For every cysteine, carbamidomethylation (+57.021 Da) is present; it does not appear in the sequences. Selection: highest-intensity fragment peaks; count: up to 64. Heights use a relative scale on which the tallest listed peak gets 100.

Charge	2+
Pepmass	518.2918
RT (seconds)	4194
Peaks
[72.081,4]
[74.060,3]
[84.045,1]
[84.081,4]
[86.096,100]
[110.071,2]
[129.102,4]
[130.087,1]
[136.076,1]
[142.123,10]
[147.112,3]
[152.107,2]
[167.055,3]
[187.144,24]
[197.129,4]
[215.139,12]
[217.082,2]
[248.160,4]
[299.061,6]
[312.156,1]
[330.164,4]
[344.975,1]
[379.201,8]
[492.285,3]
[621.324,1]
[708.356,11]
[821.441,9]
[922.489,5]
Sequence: ITISEIMTK - 99%
Elemental formula: C45H82N10O15S
Calculated monoisotopic mass: 1034.5682 Da
Precursor error: +0.8 ppm
Explained intensity: 88%
Precursor neutral mass: 1034.569 Da
Annotated peaks: 74.060 [immonium T] | 84.045 [immonium E-H2O] | 84.081 [immonium K-NH3] | 86.096 [immonium L/I] | 129.102 [y_1-H2O] | 130.087 [y_1-NH3] | 147.112 [y_1] | 187.144 [a_2] | 197.129 [b_2-H2O] | 215.139 [b_2] | 217.082 [internal-SE] | 248.160 [y_2] | 312.156 [internal-ISE-H2O] | 330.164 [internal-ISE] | 379.201 [y_3] | 492.285 [y_4] | 621.324 [y_5] | 708.356 [y_6] | 821.441 [y_7] | 922.489 [y_8]

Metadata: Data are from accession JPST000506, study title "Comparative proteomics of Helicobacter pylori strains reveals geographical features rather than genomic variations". The sample: organism: Helicobacter pylori. The protein sample was treated with trypsin for digestion.